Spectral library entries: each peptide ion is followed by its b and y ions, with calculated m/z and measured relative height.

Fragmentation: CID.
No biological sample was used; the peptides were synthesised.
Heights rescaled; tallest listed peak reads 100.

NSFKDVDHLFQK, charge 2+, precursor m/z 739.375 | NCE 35
m/z 275.171 intensité 4 [y2]
m/z 349.151 intensité 15 [b3]
m/z 422.240 intensité 22 [y3]
m/z 472.217 intensité 7 [b8++]
m/z 477.246 intensité 4 [b4]
m/z 528.759 intensité 4 [b9++]
m/z 535.324 intensité 13 [y4]
m/z 565.304 intensité 15 [y9++]
m/z 592.273 intensité 17 [b5]
m/z 602.293 intensité 6 [b10++]
m/z 638.838 intensité 33 [y10++]
m/z 666.323 intensité 41 [b11++]
m/z 672.383 intensité 100 [y5]
m/z 682.354 intensité 19 [y11++]
m/z 691.341 intensité 13 [b6]
m/z 787.410 intensité 20 [y6]
m/z 806.368 intensité 69 [b7]
m/z 886.478 intensité 20 [y7]
m/z 943.427 intensité 13 [b8]
m/z 1001.505 intensité 52 [y8]
m/z 1056.511 intensité 31 [b9]
m/z 1129.600 intensité 26 [y9]
m/z 1203.579 intensité 24 [b10]
m/z 1276.668 intensité 4 [y10]
m/z 1331.638 intensité 7 [b11]

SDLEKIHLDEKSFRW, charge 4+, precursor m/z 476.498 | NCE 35
m/z 203.066 intensité 5 [b2]
m/z 298.153 intensité 3 [y4++]
m/z 316.150 intensité 1 [b3]
m/z 361.198 intensité 3 [y2]
m/z 362.200 intensité 3 [y5++]
m/z 406.540 intensité 3 [y9+++]
m/z 412.219 intensité 3 [b7++]
m/z 426.722 intensité 45 [y6++]
m/z 436.898 intensité 2 [b11+++]
m/z 444.235 intensité 2 [y10+++]
m/z 445.193 intensité 3 [b4]
m/z 465.909 intensité 2 [b12+++]
m/z 468.761 intensité 4 [b8++]
m/z 484.235 intensité 2 [y7++]
m/z 486.933 intensité 6 [y11+++]
m/z 508.267 intensité 4 [y3]
m/z 514.931 intensité 1 [b13+++]
m/z 526.275 intensité 40 [b9++]
m/z 529.947 intensité 12 [y12+++]
m/z 540.777 intensité 5 [y8++]
m/z 566.965 intensité 2 [b14+++]
m/z 567.642 intensité 100 [y13+++]
m/z 573.288 intensité 11 [b5]
m/z 590.796 intensité 8 [b10++]
m/z 595.299 intensité 10 [y4]
m/z 605.984 intensité 19 [y14+++]
m/z 609.307 intensité 6 [y9++]
m/z 654.843 intensité 10 [b11++]
m/z 665.849 intensité 6 [y10++]
m/z 686.372 intensité 2 [b6]
m/z 729.896 intensité 5 [y11++]
m/z 794.418 intensité 2 [y12++]
m/z 849.944 intensité 1 [b14++]

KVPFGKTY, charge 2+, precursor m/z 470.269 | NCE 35
m/z 182.081 intensité 9 [y1]
m/z 228.171 intensité 19 [b2]
m/z 265.160 intensité 2 [b5++]
m/z 283.129 intensité 9 [y2]
m/z 356.687 intensité 22 [y6++]
m/z 379.732 intensité 13 [b7++]
m/z 406.221 intensité 5 [y7++]
m/z 615.314 intensité 2 [y5]
m/z 657.408 intensité 9 [b6]
m/z 712.366 intensité 100 [y6]
m/z 758.456 intensité 4 [b7]
m/z 811.435 intensité 15 [y7]

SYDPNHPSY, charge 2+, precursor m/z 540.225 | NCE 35
m/z 182.081 intensité 3 [y1]
m/z 251.103 intensité 33 [b2]
m/z 252.116 intensité 3 [y4++]
m/z 357.664 intensité 1 [y6++]
m/z 366.166 intensité 61 [y3]
m/z 415.177 intensité 13 [y7++]
m/z 449.688 intensité 3 [b8++]
m/z 496.709 intensité 3 [y8++]
m/z 503.225 intensité 2 [y4]
m/z 617.268 intensité 2 [y5]
m/z 714.321 intensité 89 [y6]
m/z 811.337 intensité 1 [b7]
m/z 829.348 intensité 100 [y7]
m/z 898.369 intensité 4 [b8]

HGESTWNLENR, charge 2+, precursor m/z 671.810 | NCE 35
m/z 195.088 intensité 15 [b2]
m/z 289.162 intensité 40 [y2]
m/z 324.130 intensité 22 [b3]
m/z 411.162 intensité 10 [b4]
m/z 418.204 intensité 22 [y3]
m/z 512.210 intensité 10 [b5]
m/z 531.289 intensité 22 [y4]
m/z 584.755 intensité 2 [b10++]
m/z 603.281 intensité 5 [y10++]
m/z 645.331 intensité 48 [y5]
m/z 698.289 intensité 12 [b6]
m/z 812.332 intensité 15 [b7]
m/z 831.411 intensité 50 [y6]
m/z 925.416 intensité 15 [b8]
m/z 932.458 intensité 35 [y7]
m/z 1019.490 intensité 88 [y8]
m/z 1054.459 intensité 43 [b9]
m/z 1148.533 intensité 75 [y9]
m/z 1168.502 intensité 10 [b10]
m/z 1205.555 intensité 100 [y10]

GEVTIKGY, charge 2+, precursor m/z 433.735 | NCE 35
m/z 182.081 intensité 6 [y1]
m/z 187.071 intensité 45 [b2]
m/z 239.103 intensité 16 [y2]
m/z 240.644 intensité 3 [y4++]
m/z 286.140 intensité 29 [b3]
m/z 340.703 intensité 38 [y6++]
m/z 343.198 intensité 2 [b7++]
m/z 367.198 intensité 15 [y3]
m/z 387.187 intensité 16 [b4]
m/z 405.224 intensité 7 [y7++]
m/z 480.282 intensité 28 [y4]
m/z 500.271 intensité 13 [b5]
m/z 581.329 intensité 100 [y5]
m/z 628.366 intensité 7 [b6]
m/z 680.398 intensité 76 [y6]
m/z 685.388 intensité 6 [b7]

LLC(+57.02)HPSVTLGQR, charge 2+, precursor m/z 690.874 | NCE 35
m/z 360.199 intensité 4 [y3]
m/z 387.206 intensité 6 [b3]
m/z 404.213 intensité 2 [b7++]
m/z 429.246 intensité 2 [y8++]
m/z 473.283 intensité 4 [y4]
m/z 497.775 intensité 10 [y9++]
m/z 524.265 intensité 19 [b4]
m/z 574.331 intensité 10 [y5]
m/z 577.790 intensité 32 [y10++]
m/z 603.819 intensité 1 [b11++]
m/z 621.318 intensité 2 [b5]
m/z 634.332 intensité 20 [y11++]
m/z 673.399 intensité 28 [y6]
m/z 708.350 intensité 1 [b6]
m/z 760.431 intensité 9 [y7]
m/z 807.418 intensité 4 [b7]
m/z 857.484 intensité 100 [y8]
m/z 908.466 intensité 2 [b8]
m/z 994.543 intensité 19 [y9]
m/z 1021.550 intensité 2 [b9]
m/z 1154.573 intensité 4 [y10]
m/z 1206.630 intensité 2 [b11]

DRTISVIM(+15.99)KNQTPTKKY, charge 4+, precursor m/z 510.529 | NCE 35
m/z 182.081 intensité 3 [y1]
m/z 287.153 intensité 6 [b5++]
m/z 310.176 intensité 6 [y2]
m/z 318.689 intensité 12 [y5++]
m/z 327.178 intensité 9 [y8+++]
m/z 373.183 intensité 3 [b3]
m/z 393.229 intensité 9 [b7++]
m/z 418.889 intensité 6 [y10+++]
m/z 434.899 intensité 9 [b11+++]
m/z 438.271 intensité 6 [y3]
m/z 456.583 intensité 42 [y11+++]
m/z 466.747 intensité 12 [b8++]
m/z 468.582 intensité 15 [b12+++]
m/z 486.267 intensité 24 [b4]
m/z 489.606 intensité 3 [y12+++]
m/z 490.264 intensité 100 [y8++]
m/z 500.933 intensité 6 [b13+++]
m/z 539.319 intensité 3 [y4]
m/z 554.311 intensité 21 [y9++]
m/z 556.311 intensité 9 [y14+++]
m/z 573.299 intensité 36 [b5]
m/z 587.816 intensité 15 [b10++]
m/z 620.012 intensité 42 [b16+++]
m/z 627.829 intensité 76 [y10++]
m/z 636.372 intensité 79 [y5]
m/z 651.845 intensité 33 [b11++]
m/z 672.367 intensité 82 [b6]
m/z 684.371 intensité 61 [y11++]
m/z 702.369 intensité 6 [b12++]
m/z 733.905 intensité 6 [y12++]
m/z 737.419 intensité 6 [y6]
m/z 777.421 intensité 12 [y13++]
m/z 785.452 intensité 15 [b7]
m/z 865.478 intensité 3 [y7]
m/z 932.487 intensité 3 [b8]

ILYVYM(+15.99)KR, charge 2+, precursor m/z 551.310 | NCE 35
m/z 175.119 intensité 2 [y1]
m/z 227.175 intensité 16 [b2]
m/z 303.214 intensité 3 [y2]
m/z 307.160 intensité 1 [y4++]
m/z 356.694 intensité 2 [y5++]
m/z 390.239 intensité 16 [b3]
m/z 438.226 intensité 100 [y6++]
m/z 450.249 intensité 6 [y3]
m/z 489.307 intensité 4 [b4]
m/z 494.768 intensité 30 [y7++]
m/z 613.313 intensité 41 [y4]
m/z 652.370 intensité 1 [b5]
m/z 712.381 intensité 29 [y5]
m/z 799.406 intensité 1 [b6]
m/z 875.444 intensité 65 [y6]
m/z 988.528 intensité 2 [y7]

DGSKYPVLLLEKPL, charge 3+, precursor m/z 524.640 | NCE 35
m/z 229.155 intensité 11 [y2]
m/z 243.650 intensité 1 [y4++]
m/z 260.088 intensité 1 [b3]
m/z 300.192 intensité 11 [y5++]
m/z 324.653 intensité 5 [b6++]
m/z 357.250 intensité 49 [y3]
m/z 374.187 intensité 6 [b7++]
m/z 388.183 intensité 3 [b4]
m/z 413.276 intensité 34 [y7++]
m/z 430.729 intensité 43 [b8++]
m/z 462.810 intensité 3 [y8++]
m/z 486.292 intensité 78 [y4]
m/z 487.271 intensité 100 [b9++]
m/z 543.813 intensité 66 [b10++]
m/z 551.246 intensité 4 [b5]
m/z 599.376 intensité 88 [y5]
m/z 608.335 intensité 15 [b11++]
m/z 648.299 intensité 1 [b6]
m/z 656.916 intensité 1 [y11++]
m/z 672.382 intensité 29 [b12++]
m/z 700.432 intensité 1 [y12++]
m/z 712.460 intensité 31 [y6]
m/z 720.909 intensité 17 [b13++]
m/z 747.367 intensité 31 [b7]
m/z 825.544 intensité 9 [y7]
m/z 860.451 intensité 48 [b8]
m/z 973.535 intensité 19 [b9]
m/z 1086.619 intensité 1 [b10]
m/z 1215.662 intensité 3 [b11]